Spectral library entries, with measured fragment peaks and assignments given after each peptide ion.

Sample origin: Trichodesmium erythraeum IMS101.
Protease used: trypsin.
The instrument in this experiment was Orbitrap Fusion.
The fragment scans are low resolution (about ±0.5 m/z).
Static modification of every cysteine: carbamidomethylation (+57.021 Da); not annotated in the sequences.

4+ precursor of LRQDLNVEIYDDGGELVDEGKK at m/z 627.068
ion 128.78: 10.9
ion 136.03: 49.6 = imm. Y
ion 147.00: 9.0 = y1
ion 171.04: 8.5
ion 186.08: 8.3
ion 199.13: 12.8
ion 215.03: 18.1
ion 229.09: 9.6
ion 249.13: 12.9
ion 251.11: 9.6
ion 284.07: 9.7
ion 299.63: 9.5
ion 332.15: 11.3 = y3
ion 397.71: 14.5
ion 398.21: 15.1 = b3
ion 412.14: 9.6
ion 461.17: 21.6 = y4
ion 462.08: 12.0
ion 472.68: 25.3
ion 474.07: 14.8
ion 513.20: 49.7 = b4
ion 514.17: 20.3 = b4 M+1
ion 539.21: 9.6
ion 576.19: 27.5 = y5
ion 577.19: 15.1
ion 631.69: 11.0 = y12++
ion 661.25: 15.3
ion 675.26: 17.9 = y6
ion 676.33: 10.2 = y6 M+1
ion 707.27: 8.5
ion 712.34: 11.5 = a6
ion 712.75: 22.4
ion 713.27: 25.4 = y13++
ion 713.72: 12.1
ion 723.25: 10.5 = b6-NH3
ion 726.29: 10.9
ion 732.12: 10.1
ion 740.29: 100.0 = b6
ion 741.31: 47.1 = b6 M+1
ion 742.30: 12.2
ion 769.78: 8.3 = y14++
ion 788.35: 27.6 = y7
ion 789.36: 16.4 = y7 M+1
ion 811.34: 17.9 = a7
ion 812.25: 9.8
ion 822.42: 8.5
ion 833.79: 8.9 = y15++
ion 839.35: 15.0 = b7
ion 840.36: 17.2
ion 841.31: 8.7
ion 847.28: 9.0
ion 855.40: 8.6
ion 940.43: 10.0 = y17++ or a8
ion 944.33: 12.9
ion 968.40: 24.3 = b8
ion 969.43: 18.0 = b8 M+1
ion 974.43: 12.1 = y9
ion 1031.38: 19.4 = y10
ion 1032.46: 14.9 = y10 M+1
ion 1033.45: 12.1
ion 1146.41: 19.4 = y11
ion 1147.44: 19.6
ion 1261.46: 20.5 = y12
ion 1262.47: 17.9 = y12 M+1
How sure: 0.99

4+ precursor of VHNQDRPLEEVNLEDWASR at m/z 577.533
ion 130.10: 7.4
ion 159.01: 28.3 = imm. W
ion 166.02: 15.0
ion 175.09: 17.1 = y1
ion 209.14: 7.6 = a2
ion 220.07: 14.7
ion 237.09: 52.8 = b2
ion 245.02: 6.7 = y2-NH3
ion 262.15: 17.5 = y2
ion 274.06: 7.2
ion 333.11: 47.9 = y3
ion 334.09: 10.8
ion 351.11: 7.1 = b3
ion 480.62: 7.6 = b8++
ion 481.14: 6.9
ion 519.20: 70.4 = y4
ion 520.20: 26.6 = y4 M+1
ion 545.18: 32.2 = y9++ or b9++
ion 545.67: 15.4
ion 546.20: 8.9
ion 560.17: 16.5
ion 560.67: 18.7
ion 595.67: 17.9
ion 596.13: 10.5
ion 600.73: 6.8
ion 601.18: 10.8
ion 609.70: 100.0 = y10++ or b10++
ion 610.17: 91.5
ion 610.66: 43.0
ion 616.20: 7.8 = y5-H2O
ion 634.21: 90.0 = y5
ion 635.19: 37.1 = y5 M+1
ion 636.21: 11.7
ion 645.29: 9.0
ion 659.22: 27.4 = b11++ or b16+++
ion 659.71: 25.7
ion 660.22: 15.0
ion 666.68: 13.6
ion 667.22: 14.6
ion 675.27: 8.3
ion 707.25: 7.2 = b12-H2O++
ion 707.78: 8.8
ion 708.24: 9.6
ion 716.23: 48.9
ion 716.72: 58.2 = b12++
ion 717.22: 26.0
ion 745.23: 22.3 = y6-H2O
ion 746.27: 15.6
ion 750.33: 7.8 = b6
ion 763.24: 49.9 = y6
ion 764.22: 26.6 = y6 M+1
ion 773.25: 12.5 = b13++
ion 853.35: 10.4
ion 876.30: 9.7 = y7
ion 877.24: 9.1
ion 982.38: 23.0
ion 983.32: 15.4
ion 1081.39: 14.1
ion 1082.44: 12.0
ion 1089.42: 7.5
ion 1195.44: 31.2
ion 1196.44: 20.3
ion 1218.49: 12.6 = y10 or b10
ion 1219.47: 11.4
How sure: 0.99

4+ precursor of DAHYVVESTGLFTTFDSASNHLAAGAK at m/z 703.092
ion 136.07: 15.8 = imm. Y
ion 159.06: 19.7 = a2
ion 176.02: 17.0
ion 203.13: 16.4
ion 221.04: 41.2
ion 249.05: 22.2
ion 275.06: 23.5 = y3
ion 324.12: 67.7 = b3
ion 332.10: 26.3
ion 346.14: 29.1 = y4
ion 417.17: 40.6 = y5
ion 459.13: 15.7 = a4
ion 484.17: 17.1
ion 487.14: 52.4 = b4
ion 488.09: 17.1 = b4 M+1
ion 512.15: 19.3 = y6-H2O
ion 512.62: 16.7
ion 513.65: 37.9 = y11++
ion 514.14: 20.8
ion 523.21: 17.5
ion 530.25: 23.7 = y6
ion 558.20: 19.0 = a5
ion 571.19: 35.7 = y12++
ion 571.70: 26.5
ion 572.12: 17.3
ion 577.01: 17.1
ion 586.17: 100.0 = b5
ion 587.22: 50.1 = b5 M+1
ion 590.19: 28.5
ion 601.47: 17.9
ion 644.72: 34.2
ion 645.18: 40.2 = y13++
ion 647.39: 18.8
ion 651.40: 35.6
ion 667.29: 16.9 = y7
ion 685.25: 55.4 = b6
ion 686.18: 44.6
ion 695.26: 28.5 = y14++
ion 695.73: 28.1
ion 715.10: 17.4
ion 719.25: 20.9
ion 745.77: 40.4 = y15++
ion 746.27: 22.5
ion 781.31: 33.1 = y8
ion 814.25: 65.8 = b7
ion 815.23: 30.1 = b7 M+1
ion 819.78: 16.2 = y16++
ion 860.25: 16.3
ion 868.36: 45.6 = y9
ion 869.43: 22.6 = y9 M+1
ion 883.31: 22.1 = b8-H2O or b16-H2O++
ion 939.45: 27.1 = y10
ion 984.38: 19.0 = b9-H2O
ion 1026.47: 36.2 = y11
ion 1027.47: 24.4 = y11 M+1
ion 1041.30: 58.6
ion 1042.30: 37.0
ion 1059.34: 27.1 = b10
ion 1060.30: 19.0 = b10 M+1
ion 1141.45: 49.8 = y12
ion 1142.44: 45.1 = y12 M+1
ion 1143.41: 20.6
ion 1172.42: 17.2 = b11
ion 1289.56: 26.3
How sure: 0.99